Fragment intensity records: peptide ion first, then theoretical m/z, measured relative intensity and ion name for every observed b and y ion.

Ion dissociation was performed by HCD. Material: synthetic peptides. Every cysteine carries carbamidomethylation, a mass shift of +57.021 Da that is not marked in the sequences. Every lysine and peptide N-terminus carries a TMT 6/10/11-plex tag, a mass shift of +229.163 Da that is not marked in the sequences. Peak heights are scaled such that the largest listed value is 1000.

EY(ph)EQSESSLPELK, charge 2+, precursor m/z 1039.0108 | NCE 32
[715.4551,1000](y4) [376.2757,480](y1) [489.3598,320](y2) [359.2128,180](b1) [859.3436,150](b4)
[1002.6033,150](y7) [731.2850,140](b3) [1075.4182,130](b6) [828.5392,100](y5) [602.2424,90](b2)
[915.5712,90](y6) [1362.5664,90](b9) [1218.6779,70](y9) [1131.6459,50](y8) [1162.4503,50](b7)
[618.4024,40](y3) [946.3757,40](b5) [1249.4823,40](b8) [1588.6617,30](b11) [1701.7458,30](b12)
[1346.7365,20](y10) [1475.7791,20](y11)

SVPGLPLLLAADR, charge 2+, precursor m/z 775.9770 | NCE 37
[1135.6833,1000](y11) [317.2022,650](b1) [416.2707,620](b2) [175.1190,360](y1) [683.4290,300](b5)
[868.5251,250](y8) [893.5658,130](b7) [570.3448,110](b4) [1234.7518,110](y12) [1006.6498,70](b8)
[1038.6306,70](y10) [1376.8351,70](b12) [432.2201,50](y4) [545.3042,40](y5) [1119.7339,40](b9)
[361.1830,30](y3) [658.3882,30](y6) [290.1459,20](y2) [771.4723,20](y7) [981.6091,20](y9)
[1190.7710,20](b10) [780.4817,10](b6)

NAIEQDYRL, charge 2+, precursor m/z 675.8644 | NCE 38
[451.2664,1000](y3) [900.4624,550](b6) [415.2502,270](b2) [528.3343,250](b3) [657.3769,210](b4)
[344.2131,200](b1) [785.4355,70](b5) [610.3171,60](b8^2) [694.3519,50](y5) [823.3945,50](y6)
[1007.5156,40](y8) [288.2030,30](y2) [936.4785,30](y7) [132.1019,20](y1) [566.2933,20](y4)
[1063.5258,20](b7)

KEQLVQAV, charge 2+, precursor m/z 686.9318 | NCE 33
[592.8738,1000](b6^2) [528.8445,550](b5^2) [628.3923,500](b7^2) [479.3103,320](b4^2) [1056.6818,70](b5)
[317.1819,50](y3) [957.6133,50](b4) [118.0863,30](y1) [189.1234,20](y2) [587.4281,20](b1)
[716.4707,20](b2) [844.5293,20](b3)

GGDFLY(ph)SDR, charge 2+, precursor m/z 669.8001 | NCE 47
[459.2401,1000](b3) [175.1190,830](y1) [606.3085,390](b4) [719.3926,120](b5) [287.1917,80](b1)
[290.1459,80](y2) [880.3600,80](y6) [377.1779,70](y3) [344.2131,60](b2) [620.2076,40](y4)
[733.2916,20](y5)

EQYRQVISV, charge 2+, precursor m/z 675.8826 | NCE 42
[403.7216,1000](b4^2) [487.2714,900](b2) [467.7508,670](b5^2) [359.2128,530](b1) [517.2850,530](b6^2)
[205.1183,460](y2) [650.3347,440](b3) [573.8271,270](b7^2) [992.5524,190](y8) [617.3431,170](b8^2)
[806.4358,160](b4) [118.0863,100](y1) [864.4938,80](y7) [701.4304,70](y6) [1033.5629,70](b6)
[934.4944,40](b5) [318.2024,30](y3) [496.7798,20](y8^2)

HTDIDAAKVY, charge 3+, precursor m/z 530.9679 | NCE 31
[406.2110,1000](b5^2) [583.3038,630](b3) [292.1555,550](b3^2) [655.8771,470](b8^2) [441.7296,340](b6^2)
[638.4075,290](y3) [709.4446,230](y4) [811.4147,220](b5) [895.5087,160](y6) [780.4817,150](y5)
[696.3878,110](b4) [182.0812,100](y1) [367.2291,100](b1) [281.1496,90](y2) [348.6975,80](b4^2)
[882.4518,80](b6) [477.2481,60](b7^2) [468.2768,50](b2) [705.4113,40](b9^2) [234.6420,30](b2^2)
[1008.5927,20](y7)

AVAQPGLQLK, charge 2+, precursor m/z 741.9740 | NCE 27
[884.5767,1000](y6) [599.3714,880](b4) [400.2757,330](b2) [471.3128,330](b3) [301.2073,240](b1)
[376.2757,220](y1) [1083.6724,220](y8) [489.3598,140](y2) [617.4184,120](y3) [994.5883,110](b8)
[1012.6353,110](y7) [1182.7407,110](y9) [866.5297,90](b7) [787.5239,70](y5) [1107.6724,70](b9)
[442.7920,60](y6^2) [730.5024,40](y4) [753.4457,40](b6) [696.4242,20](b5) [506.8213,10](y7^2)

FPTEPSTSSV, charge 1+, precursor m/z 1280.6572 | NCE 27
[704.3817,1000](b4) [904.4258,660](y9) [377.2386,430](b1) [577.2828,320](y6) [575.3391,110](b3)
[1076.5461,100](b8) [989.5141,90](b7) [1163.5781,80](b9) [888.4664,70](b6) [706.3254,40](y7)
[474.2914,30](b2) [801.4344,30](b5)

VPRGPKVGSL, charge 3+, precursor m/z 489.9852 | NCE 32
[570.3585,1000](y9^2) [329.2386,865](b1) [291.6999,703](b3^2) [219.1339,324](y2) [132.1019,270](y1)
[886.5559,189](y7) [320.2106,162](b4^2) [276.1554,122](y3) [443.7816,108](y7^2) [375.2238,81](y4)
[829.5345,81](y6) [415.2709,68](y6^2)

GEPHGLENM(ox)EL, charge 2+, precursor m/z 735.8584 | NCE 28
[670.3112,1000](b10^2) [605.7899,600](b9^2) [532.2722,450](b8^2) [416.2343,410](b2) [650.3459,410](b4)
[820.4515,220](b6) [949.4941,190](b7) [475.2507,180](b7^2) [354.1873,120](b5^2) [707.3674,120](b5)
[522.2228,110](y4) [408.1799,100](y3) [1055.4827,100](y9) [410.7294,90](b6^2) [1063.5370,70](b8)
[821.3710,60](y7) [513.2870,30](b3) [651.2654,30](y5) [764.3495,20](y6) [287.1917,10](b1)
[958.4299,10](y8)

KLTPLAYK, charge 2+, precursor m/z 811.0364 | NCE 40
[587.4281,1000](b1) [820.5130,700](y5) [376.2757,600](y1) [801.5599,510](b3) [700.5121,390](b2)
[539.3391,290](y2) [610.3762,270](y3) [1034.6448,170](y7) [1082.7338,170](b6) [1011.6967,160](b5)
[921.5607,150](y6) [1245.7971,110](b7) [506.3520,100](b5^2) [723.4603,70](y4)

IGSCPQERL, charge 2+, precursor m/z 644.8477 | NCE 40
[647.3384,1000](b4) [946.4411,700](y8) [487.3078,320](b3) [288.2030,300](y2) [343.2543,280](b1)
[400.2757,250](b2) [642.3569,210](y5) [1001.4924,210](b7) [872.4498,200](b6) [579.3004,120](b8^2)
[889.4196,90](y7) [802.3876,70](y6) [417.2456,60](y3) [132.1019,30](y1) [545.3042,20](y4)
[744.3912,20](b5)